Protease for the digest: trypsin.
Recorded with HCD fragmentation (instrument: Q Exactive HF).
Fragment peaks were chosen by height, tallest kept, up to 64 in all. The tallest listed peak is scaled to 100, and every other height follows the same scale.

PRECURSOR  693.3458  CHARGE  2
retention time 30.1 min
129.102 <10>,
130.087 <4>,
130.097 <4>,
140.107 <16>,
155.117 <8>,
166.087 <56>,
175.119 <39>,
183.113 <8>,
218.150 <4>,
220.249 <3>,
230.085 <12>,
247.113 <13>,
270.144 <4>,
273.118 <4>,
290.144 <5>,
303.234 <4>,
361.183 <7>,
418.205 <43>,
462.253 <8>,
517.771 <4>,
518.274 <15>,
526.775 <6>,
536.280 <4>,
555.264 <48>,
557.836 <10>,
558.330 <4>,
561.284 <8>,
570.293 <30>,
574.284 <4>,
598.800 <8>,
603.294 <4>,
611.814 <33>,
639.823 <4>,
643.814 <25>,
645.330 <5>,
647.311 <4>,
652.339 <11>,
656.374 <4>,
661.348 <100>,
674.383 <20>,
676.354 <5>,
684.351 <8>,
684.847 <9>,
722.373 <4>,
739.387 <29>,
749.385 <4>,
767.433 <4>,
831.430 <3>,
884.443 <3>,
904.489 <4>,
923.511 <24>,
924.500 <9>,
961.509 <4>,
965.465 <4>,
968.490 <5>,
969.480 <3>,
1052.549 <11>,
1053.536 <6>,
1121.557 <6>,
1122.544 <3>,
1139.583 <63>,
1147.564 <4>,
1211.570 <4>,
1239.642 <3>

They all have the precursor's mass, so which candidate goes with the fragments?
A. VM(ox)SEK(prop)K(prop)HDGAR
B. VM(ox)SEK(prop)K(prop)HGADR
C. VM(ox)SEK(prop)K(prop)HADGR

Answer: B

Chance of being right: 90%
Matched peaks: {"y1": 175.119, "b2-CH4SO": 183.113, "b2": 247.113, "b3-CH4SO": 270.144, "y2-NH3": 273.118, "y2": 290.144, "y3": 361.183, "y4": 418.205, "y7²⁺": 462.253, "y8-H2O²⁺": 517.771, "y8²⁺": 526.775, "y5": 555.264, "y9-H2O²⁺": 561.284, "y9²⁺": 570.293, "y10-CH4SO²⁺": 611.814, "y10²⁺": 643.814, "b5": 647.311, "parent-CH4SO²⁺": 661.348, "parent-H2O²⁺": 684.351, "parent-H2O²⁺ iso1": 684.847, "y6": 739.387, "b6-CH4SO": 767.433, "b6": 831.430, "b7-CH4SO": 904.489, "y7": 923.511, "b8-CH4SO": 961.509, "b7": 968.490, "y8": 1052.549, "y9-H2O": 1121.557, "y9-NH3": 1122.544, "y9": 1139.583, "b10": 1211.570}